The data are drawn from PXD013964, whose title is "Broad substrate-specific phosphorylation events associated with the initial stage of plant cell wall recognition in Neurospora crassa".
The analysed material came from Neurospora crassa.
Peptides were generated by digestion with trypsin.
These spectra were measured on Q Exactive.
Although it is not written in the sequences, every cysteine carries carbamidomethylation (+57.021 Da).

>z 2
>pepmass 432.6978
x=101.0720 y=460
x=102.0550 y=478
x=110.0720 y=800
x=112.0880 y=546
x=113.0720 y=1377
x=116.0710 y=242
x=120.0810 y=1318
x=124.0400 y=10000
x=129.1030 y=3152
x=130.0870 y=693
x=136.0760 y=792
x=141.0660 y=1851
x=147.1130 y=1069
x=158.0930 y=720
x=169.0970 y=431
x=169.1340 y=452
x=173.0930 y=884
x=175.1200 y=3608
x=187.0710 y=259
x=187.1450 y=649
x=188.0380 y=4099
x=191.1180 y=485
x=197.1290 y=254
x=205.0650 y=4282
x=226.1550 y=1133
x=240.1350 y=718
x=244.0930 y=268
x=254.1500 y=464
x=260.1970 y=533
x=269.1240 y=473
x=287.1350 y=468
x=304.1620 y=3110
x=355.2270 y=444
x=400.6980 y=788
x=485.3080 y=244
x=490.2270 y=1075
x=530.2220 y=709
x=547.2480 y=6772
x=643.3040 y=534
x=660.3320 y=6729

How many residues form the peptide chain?
Length: 8 residues.

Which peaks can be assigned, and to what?
- 175.1200: y1 +R
- 304.1620: y2 +E
- 490.2270: y4 +GE
- 547.2480: y5 +G
- 660.3320: y6 +L
- 205.0650: b2 +GM[+15.9949]
- 158.0930: y1-17
- 287.1350: y2-17
- 530.2220: y5-17
- 643.3040: y6-17
- 141.0660: b2-64
- 254.1500: b3-64
- 400.6980: precursor-64(2+)
- 187.0710: internal GE
- 244.0930: internal GGE
- 102.0550: imm E
- 112.0880: imm R-17

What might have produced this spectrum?
GM[+15.9949]LGGEER
How sure: 99%

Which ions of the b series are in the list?
b2.

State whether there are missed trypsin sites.
It has none.